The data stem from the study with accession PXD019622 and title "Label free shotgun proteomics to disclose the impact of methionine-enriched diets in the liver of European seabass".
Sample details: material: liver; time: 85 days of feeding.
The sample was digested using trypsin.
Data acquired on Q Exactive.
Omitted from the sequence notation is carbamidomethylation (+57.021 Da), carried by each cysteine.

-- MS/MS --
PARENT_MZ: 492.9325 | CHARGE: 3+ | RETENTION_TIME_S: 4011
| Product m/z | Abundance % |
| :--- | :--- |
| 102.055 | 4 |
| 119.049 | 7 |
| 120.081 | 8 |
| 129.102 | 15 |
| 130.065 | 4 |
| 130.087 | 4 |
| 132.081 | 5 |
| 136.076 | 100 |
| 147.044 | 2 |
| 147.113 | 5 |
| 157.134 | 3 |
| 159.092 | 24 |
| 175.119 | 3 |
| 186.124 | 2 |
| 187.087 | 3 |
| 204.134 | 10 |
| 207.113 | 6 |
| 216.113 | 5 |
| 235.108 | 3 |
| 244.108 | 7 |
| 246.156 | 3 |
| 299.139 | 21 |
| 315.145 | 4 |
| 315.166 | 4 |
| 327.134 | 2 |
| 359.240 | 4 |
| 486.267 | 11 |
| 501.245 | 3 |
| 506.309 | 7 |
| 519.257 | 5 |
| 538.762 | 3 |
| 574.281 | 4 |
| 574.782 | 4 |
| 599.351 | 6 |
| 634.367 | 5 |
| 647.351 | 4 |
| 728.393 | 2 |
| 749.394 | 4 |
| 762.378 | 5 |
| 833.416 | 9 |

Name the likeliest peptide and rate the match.
RISEIEDGAFLAR
Confidence in the match: 99%
Also possible: none in contention

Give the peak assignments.
175.119 = y1+; 246.156 = y2+; 359.240 = y3+; 506.309 = y4+; 634.367 = y6+; 749.394 = y7+; 486.267 = b4+; 599.351 = b5+; 728.393 = b6+; 102.055 = E immonium; 120.081 = F immonium
Probable co-eluting peptide: YYAGWADKWEGK (3+, m/z 491.90): 147.113 = y1+; 204.134 = y2+; 327.134 = b2+; 519.257 = y4+; 647.351 = y5+; 762.378 = y6+; 833.416 = y7+